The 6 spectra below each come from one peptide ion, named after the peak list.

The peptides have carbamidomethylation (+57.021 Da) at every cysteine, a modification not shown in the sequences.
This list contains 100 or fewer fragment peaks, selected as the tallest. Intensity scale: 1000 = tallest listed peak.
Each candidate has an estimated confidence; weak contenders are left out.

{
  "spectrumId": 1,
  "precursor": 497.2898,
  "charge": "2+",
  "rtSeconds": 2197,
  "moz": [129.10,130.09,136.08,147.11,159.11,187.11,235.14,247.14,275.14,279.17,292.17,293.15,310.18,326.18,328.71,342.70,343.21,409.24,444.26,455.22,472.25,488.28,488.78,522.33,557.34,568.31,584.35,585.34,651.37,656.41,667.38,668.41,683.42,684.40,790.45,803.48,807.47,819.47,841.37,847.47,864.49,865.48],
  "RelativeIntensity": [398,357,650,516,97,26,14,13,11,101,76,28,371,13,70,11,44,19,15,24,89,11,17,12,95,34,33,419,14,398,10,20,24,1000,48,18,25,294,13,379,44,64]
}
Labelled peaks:
129.10 y(1)-H2O
130.09 y(1)-NH3
136.08 Y immonium
147.11 y(1)
159.11 a(2)
187.11 b(2)
292.17 y(2)-H2O
293.15 y(2)-NH3
310.18 y(2)
326.18 b(3)-NH3
342.70 b(6)++
343.21 b(3)
409.24 y(3)
444.26 a(4)
455.22 b(4)-NH3
472.25 b(4)
488.28 precursor-H2O++
488.78 precursor-NH3++
522.33 y(4)
557.34 a(5)
568.31 b(5)-NH3
585.34 b(5)
651.37 y(5)
656.41 a(6)
667.38 b(6)-NH3
684.40 b(6)
790.45 y(6)-NH3
807.47 y(6)
819.47 a(7)
847.47 b(7)
Matches:
#1 SVRELVYK | 99%
Monoisotopic mass: 992.5655 Da | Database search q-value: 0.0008 | Organism: Trichoplusia ni

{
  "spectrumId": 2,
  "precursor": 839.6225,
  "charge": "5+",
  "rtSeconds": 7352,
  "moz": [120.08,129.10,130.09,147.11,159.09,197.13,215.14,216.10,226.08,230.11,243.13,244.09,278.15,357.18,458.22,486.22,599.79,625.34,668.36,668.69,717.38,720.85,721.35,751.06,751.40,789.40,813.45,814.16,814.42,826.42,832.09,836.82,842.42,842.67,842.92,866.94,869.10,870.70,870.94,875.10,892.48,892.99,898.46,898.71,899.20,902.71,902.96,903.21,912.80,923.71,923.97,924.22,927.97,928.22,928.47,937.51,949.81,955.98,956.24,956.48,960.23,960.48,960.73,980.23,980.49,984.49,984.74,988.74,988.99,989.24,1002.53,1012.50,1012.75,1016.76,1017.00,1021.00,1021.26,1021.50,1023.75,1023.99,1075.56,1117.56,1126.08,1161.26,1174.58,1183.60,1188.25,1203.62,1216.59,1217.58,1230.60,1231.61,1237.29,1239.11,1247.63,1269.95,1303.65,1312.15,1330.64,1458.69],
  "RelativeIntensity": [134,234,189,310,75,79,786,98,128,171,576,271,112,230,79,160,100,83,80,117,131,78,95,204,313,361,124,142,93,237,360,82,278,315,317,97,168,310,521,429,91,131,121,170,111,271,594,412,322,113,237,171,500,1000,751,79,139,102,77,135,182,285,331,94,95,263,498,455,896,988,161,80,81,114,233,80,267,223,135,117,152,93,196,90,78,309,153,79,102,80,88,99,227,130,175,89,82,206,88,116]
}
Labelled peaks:
120.08 F immonium
129.10 y(1)-H2O
130.09 y(1)-NH3
147.11 y(1)
215.14 a(2)
243.13 b(2)
278.15 y(2)
357.18 b(3)
458.22 a(4)
486.22 b(4)
625.34 y(17)+++
668.36 y(18)+++
668.69 y(18)+++ isotope
717.38 y(19)+++
720.85 b(12)-H2O++
721.35 b(12)-NH3++
751.06 y(20)+++
751.40 y(20)+++ isotope
789.40 y(21)+++
832.09 y(22)+++
875.10 y(23)+++
912.80 y(24)+++
937.51 y(17)++
1075.56 y(19)++
1126.08 y(20)++
1183.60 y(21)++
1239.11 y(22)-NH3++
1247.63 y(22)++
1303.65 y(23)-NH3++
1312.15 y(23)++
1330.64 b(11)
1458.69 b(12)
Matches:
#1 LENETQLNRMTQIEQDTFEMQVRAANIVRAGESLMK | 90%
Monoisotopic mass: 4193.0667 Da | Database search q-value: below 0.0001 | Organism: Trichoplusia ni

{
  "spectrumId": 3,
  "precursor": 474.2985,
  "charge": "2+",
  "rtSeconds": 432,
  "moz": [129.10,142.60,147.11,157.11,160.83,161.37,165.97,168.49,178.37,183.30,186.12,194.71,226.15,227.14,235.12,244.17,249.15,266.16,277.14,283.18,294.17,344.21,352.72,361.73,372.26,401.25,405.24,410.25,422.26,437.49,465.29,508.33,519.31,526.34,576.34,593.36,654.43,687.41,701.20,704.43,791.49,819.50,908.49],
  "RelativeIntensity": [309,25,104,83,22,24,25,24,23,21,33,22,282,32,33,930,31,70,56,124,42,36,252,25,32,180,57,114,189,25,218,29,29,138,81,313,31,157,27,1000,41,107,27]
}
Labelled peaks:
129.10 y(1)-H2O
147.11 y(1)
186.12 internal GK
226.15 y(2)-H2O
227.14 y(2)-NH3
244.17 y(2)
266.16 internal HK
277.14 b(2)-NH3
283.18 internal KPG
294.17 b(2)
344.21 b(6)-NH3++
352.72 b(6)++
372.26 y(3)
401.25 b(7)++
405.24 b(3)-NH3
422.26 b(3)
465.29 precursor-H2O++
519.31 b(4)
526.34 y(5)
576.34 b(5)
654.43 y(6)
687.41 b(6)-NH3
704.43 b(6)
791.49 y(7)
Matches:
#1 RHKPGKPK | 99%
Monoisotopic mass: 946.5825 Da | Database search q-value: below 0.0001 | Organism: Trichoplusia ni

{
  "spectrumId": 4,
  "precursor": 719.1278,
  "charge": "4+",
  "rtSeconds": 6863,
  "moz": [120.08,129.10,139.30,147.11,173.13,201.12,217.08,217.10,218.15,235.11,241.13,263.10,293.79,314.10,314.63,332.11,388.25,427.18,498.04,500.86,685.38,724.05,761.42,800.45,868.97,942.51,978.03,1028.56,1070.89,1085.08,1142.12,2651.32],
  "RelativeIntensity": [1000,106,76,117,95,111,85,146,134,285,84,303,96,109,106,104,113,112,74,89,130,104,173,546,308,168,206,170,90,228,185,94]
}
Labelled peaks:
120.08 F immonium
129.10 y(1)-H2O
147.11 y(1)
201.12 y(2)-NH3
217.08 internal ES
218.15 y(2)
235.11 a(2)
263.10 b(2)
314.10 internal DES-H2O
332.11 internal DES
388.25 y(4)
685.38 y(20)+++
761.42 y(22)+++
800.45 y(16)++
868.97 y(17)++
942.51 y(18)++
978.03 y(19)++
1085.08 y(21)++
Matches:
#1 FDESILDVAFHPLRPYIASAGADGLAK | 90%
Monoisotopic mass: 2872.4759 Da | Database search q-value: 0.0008 | Organism: Trichoplusia ni

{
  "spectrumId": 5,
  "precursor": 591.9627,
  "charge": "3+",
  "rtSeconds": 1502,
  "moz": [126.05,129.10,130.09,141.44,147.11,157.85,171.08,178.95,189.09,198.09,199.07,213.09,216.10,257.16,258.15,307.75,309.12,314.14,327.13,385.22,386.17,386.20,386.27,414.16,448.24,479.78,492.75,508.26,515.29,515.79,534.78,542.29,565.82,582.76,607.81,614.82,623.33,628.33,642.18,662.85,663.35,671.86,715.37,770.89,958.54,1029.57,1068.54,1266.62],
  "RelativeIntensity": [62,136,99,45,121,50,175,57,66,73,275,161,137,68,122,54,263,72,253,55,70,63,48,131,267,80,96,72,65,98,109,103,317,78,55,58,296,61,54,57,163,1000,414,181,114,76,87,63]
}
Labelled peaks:
129.10 y(1)-H2O
130.09 y(1)-NH3
147.11 y(1)
189.09 a(2)
198.09 internal SQ-H2O
199.07 b(2)-H2O
213.09 internal PD
216.10 internal SQ
257.16 y(2)-H2O
258.15 y(2)-NH3
314.14 internal PDT
327.13 b(3)-H2O
385.22 y(3)-H2O
386.20 y(3)-NH3
414.16 b(4)-H2O
479.78 y(8)++
565.82 y(10)++
614.82 y(11)-NH3++
623.33 y(11)++
662.85 y(12)-H2O++
663.35 y(12)-NH3++
671.86 y(12)++
715.37 y(13)++
770.89 y(14)-NH3++
958.54 y(8)
1029.57 y(9)
Matches:
#1 ESQSPDTATQRAVQQK | 90%
Monoisotopic mass: 1772.8653 Da | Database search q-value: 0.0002 | Organism: Trichoplusia ni

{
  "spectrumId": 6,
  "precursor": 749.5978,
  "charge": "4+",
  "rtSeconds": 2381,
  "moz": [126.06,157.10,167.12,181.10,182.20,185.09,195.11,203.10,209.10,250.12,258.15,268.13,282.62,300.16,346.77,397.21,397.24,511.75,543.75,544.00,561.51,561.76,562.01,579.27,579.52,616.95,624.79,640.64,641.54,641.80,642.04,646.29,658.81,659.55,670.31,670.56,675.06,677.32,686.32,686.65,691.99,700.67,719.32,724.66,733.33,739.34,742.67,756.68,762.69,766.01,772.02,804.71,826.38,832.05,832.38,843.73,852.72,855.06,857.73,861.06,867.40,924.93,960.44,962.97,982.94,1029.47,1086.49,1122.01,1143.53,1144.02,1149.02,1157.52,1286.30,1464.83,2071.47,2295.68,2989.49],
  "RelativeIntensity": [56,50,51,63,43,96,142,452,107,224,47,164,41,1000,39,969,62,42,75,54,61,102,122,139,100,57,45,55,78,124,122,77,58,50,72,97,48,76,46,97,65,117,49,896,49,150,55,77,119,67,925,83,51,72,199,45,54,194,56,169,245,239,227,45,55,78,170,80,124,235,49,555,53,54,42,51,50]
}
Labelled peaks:
167.12 internal PP-CO
185.09 y(2)-H2O
195.11 internal PP
203.10 y(2)
209.10 b(2)
300.16 y(3)
397.21 y(4)
616.95 b(18)+++
640.64 b(19)+++
677.32 b(13)++
686.32 b(20)+++
686.65 b(20)+++ isotope
724.66 b(21)+++
772.02 b(23)+++
867.40 b(17)++
924.93 b(18)++
960.44 b(19)++
1086.49 b(21)++
1122.01 b(22)++
1149.02 b(23)-NH3++
1157.52 b(23)++
Matches:
#1 AHGDCLRASASRAPPADDAHDAAPTSPPPS | 90%
Monoisotopic mass: 2994.3638 Da | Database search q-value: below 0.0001 | Organism: Trichoplusia ni

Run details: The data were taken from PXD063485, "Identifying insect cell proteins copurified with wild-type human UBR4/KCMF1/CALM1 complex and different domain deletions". The sample analysed here came from Trichoplusia ni. The sample: strain: High Five cells; material: purified recombinant human UBR4/KCMF1/CALM1 complex with copurified insect proteins; extract: HisTrap affinity and size-exclusion purification. Proteolysis was carried out with trypsin. The instrument was Orbitrap Exploris 480, and the fragmentation method was HCD.